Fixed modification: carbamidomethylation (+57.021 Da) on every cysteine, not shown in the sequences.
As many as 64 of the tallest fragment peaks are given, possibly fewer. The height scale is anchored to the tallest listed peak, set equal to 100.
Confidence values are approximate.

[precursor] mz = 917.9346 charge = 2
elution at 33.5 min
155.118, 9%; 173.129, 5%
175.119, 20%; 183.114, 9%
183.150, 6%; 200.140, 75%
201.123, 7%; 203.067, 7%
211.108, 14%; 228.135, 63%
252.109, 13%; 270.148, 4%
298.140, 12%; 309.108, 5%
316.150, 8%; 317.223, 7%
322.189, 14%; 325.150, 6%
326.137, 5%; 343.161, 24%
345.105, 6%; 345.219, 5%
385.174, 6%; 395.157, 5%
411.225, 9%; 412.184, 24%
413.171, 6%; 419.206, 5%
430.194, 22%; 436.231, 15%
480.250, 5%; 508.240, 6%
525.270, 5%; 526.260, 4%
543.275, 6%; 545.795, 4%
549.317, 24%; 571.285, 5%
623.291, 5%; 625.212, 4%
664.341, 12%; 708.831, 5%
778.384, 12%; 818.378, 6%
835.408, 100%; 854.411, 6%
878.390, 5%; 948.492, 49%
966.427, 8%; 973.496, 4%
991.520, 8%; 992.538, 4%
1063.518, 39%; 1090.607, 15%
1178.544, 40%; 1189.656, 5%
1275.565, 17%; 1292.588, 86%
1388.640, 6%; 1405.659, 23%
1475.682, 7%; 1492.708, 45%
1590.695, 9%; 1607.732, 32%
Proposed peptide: NLDSLNDDIGNDLNFR
Certainty: near certain
Error: +2.9 ppm
Bonds covered: 14 of 15
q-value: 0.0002
Neutral mass: 1833.855 Da
Annotation:
m/z 173.129: internal SL-CO
m/z 175.119: y1
m/z 183.114: internal SL-H2O
m/z 200.140: a2
m/z 201.123: internal SL
m/z 203.067: internal DS
m/z 211.108: b2-NH3
m/z 228.135: b2
m/z 298.140: internal LDS-H2O
m/z 316.150: internal LDS
m/z 322.189: y2
m/z 325.150: b3-H2O
m/z 326.137: b3-NH3
m/z 343.161: b3
m/z 345.105: internal NDD
m/z 412.184: b4-H2O
m/z 413.171: b4-NH3
m/z 419.206: y3-NH3
m/z 430.194: b4
m/z 436.231: y3
m/z 525.270: b5-H2O
m/z 543.275: b5
m/z 549.317: y4
m/z 664.341: y5
m/z 778.384: y6
m/z 818.378: y7-NH3
m/z 835.408: y7
m/z 948.492: y8
m/z 1063.518: y9
m/z 1178.544: y10
m/z 1275.565: y11-NH3
m/z 1292.588: y11
m/z 1388.640: y12-NH3
m/z 1475.682: y13-NH3
m/z 1492.708: y13
m/z 1590.695: y14-NH3
m/z 1607.732: y14

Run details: Sample details: organism: Plasmodium falciparum; strain: NF54; extract: streptavidin pull-down of biotinylated proteins; method: nanoLC-MS/MS Orbitrap Exploris 480 DDA positive mode. The peptides come from proteins digested with trypsin. Fragmentation type: HCD.